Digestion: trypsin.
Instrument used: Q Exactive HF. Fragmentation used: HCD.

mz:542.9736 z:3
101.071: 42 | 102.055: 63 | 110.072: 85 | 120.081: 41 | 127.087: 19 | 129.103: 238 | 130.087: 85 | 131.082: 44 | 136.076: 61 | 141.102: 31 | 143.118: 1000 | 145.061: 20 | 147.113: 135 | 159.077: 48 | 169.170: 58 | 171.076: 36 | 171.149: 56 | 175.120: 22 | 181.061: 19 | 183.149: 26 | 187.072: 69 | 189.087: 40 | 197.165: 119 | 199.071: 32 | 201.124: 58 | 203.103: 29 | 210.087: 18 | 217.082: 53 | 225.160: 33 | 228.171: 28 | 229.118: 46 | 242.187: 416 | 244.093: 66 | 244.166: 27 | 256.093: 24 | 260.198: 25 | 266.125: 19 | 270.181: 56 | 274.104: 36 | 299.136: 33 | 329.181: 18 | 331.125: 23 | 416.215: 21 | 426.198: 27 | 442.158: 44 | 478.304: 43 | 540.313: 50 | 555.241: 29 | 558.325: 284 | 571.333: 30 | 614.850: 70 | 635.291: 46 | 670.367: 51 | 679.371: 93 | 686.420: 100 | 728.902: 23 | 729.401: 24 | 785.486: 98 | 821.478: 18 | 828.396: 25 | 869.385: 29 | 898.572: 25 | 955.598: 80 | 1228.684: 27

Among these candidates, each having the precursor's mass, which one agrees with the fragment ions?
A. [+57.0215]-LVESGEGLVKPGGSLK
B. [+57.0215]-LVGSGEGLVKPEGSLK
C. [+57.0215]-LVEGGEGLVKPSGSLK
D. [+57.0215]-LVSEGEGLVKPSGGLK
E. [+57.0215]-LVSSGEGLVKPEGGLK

The answer is A. Matching the b and y ions to the spectrum gives 14 for A, 5 for B, 7 for C, 12 for D and 5 for E.

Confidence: probable, 85%
Fragment assignments: 102.06 [E immonium]; 129.10 [y1-18]; 130.09 [y1-17]; 143.12 [a1]; 145.06 [int. SG]; 147.11 [y1]; 159.08 [int. GE-28]; 187.07 [int. GE]; 189.09 [int. ES-28]; 199.07 [int. ES-18]; 201.12 [int. SL]; 217.08 [int. ES]; 228.17 [int. VK]; 229.12 [int. VE]; 242.19 [a2]; 244.09 [int. GEG]; 256.09 [int. ESG-18]; 260.20 [y2]; 270.18 [b2]; 274.10 [int. ESG]; 299.14 [int. PGGS]; 331.13 [int. SGEG]; 478.30 [y10^2+]; 540.31 [y6-18]; 558.33 [y6]; 571.33 [y12^2+]; 614.85 [y13^2+]; 670.37 [y14-18^2+]; 679.37 [y14^2+]; 686.42 [y7]; 728.90 [y15^2+]; 729.40 [y15^2+ iso1]; 785.49 [y8]; 898.57 [y9]; 955.60 [y10]; 1228.68 [y13]